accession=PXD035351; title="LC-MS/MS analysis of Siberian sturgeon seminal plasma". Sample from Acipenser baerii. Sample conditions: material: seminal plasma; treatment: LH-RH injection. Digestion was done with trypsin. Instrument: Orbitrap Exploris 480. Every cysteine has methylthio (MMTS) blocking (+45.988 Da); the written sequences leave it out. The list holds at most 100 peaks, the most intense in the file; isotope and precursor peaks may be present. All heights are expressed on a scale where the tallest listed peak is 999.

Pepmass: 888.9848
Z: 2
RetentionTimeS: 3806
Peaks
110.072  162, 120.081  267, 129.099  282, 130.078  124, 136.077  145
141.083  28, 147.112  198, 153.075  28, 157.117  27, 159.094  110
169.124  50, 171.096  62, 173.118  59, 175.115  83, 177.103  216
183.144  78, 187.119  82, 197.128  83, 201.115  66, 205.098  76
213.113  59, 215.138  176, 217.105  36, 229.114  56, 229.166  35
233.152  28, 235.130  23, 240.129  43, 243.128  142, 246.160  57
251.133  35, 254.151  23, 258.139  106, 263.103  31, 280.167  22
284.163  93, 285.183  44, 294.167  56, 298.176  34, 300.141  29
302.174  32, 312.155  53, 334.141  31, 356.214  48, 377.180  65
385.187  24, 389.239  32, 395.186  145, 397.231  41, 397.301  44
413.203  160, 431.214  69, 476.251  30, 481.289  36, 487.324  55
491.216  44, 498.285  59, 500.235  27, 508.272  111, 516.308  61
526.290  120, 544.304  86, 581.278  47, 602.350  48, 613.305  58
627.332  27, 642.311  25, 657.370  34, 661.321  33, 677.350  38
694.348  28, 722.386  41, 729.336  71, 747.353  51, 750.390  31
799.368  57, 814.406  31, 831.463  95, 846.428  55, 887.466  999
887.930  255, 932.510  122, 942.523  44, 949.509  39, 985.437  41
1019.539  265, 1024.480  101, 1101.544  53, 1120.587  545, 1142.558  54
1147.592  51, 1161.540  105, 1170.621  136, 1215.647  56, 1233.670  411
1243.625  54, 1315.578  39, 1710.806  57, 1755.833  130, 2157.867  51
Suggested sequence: ELSTLLTSTTQDLVQK, firm, 99%
Mods: none; Monoisotopic mass: 1775.9517 Da; Explained intensity: 28%; Backbone bonds with an ion: 9 of 15; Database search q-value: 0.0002; Precursor neutral mass: 1775.955 Da
Annotation:
y1	147.112
y4	487.324
y5	602.350
y7	831.463
y8	932.510
y9	1019.539
y10	1120.587
y11	1233.670
b4	431.214
b5	544.304
b6	657.370
y11-H2O	1215.647
b3-H2O	312.155
b4-H2O	413.203
b5-H2O	526.290
a2	215.138
a3	302.174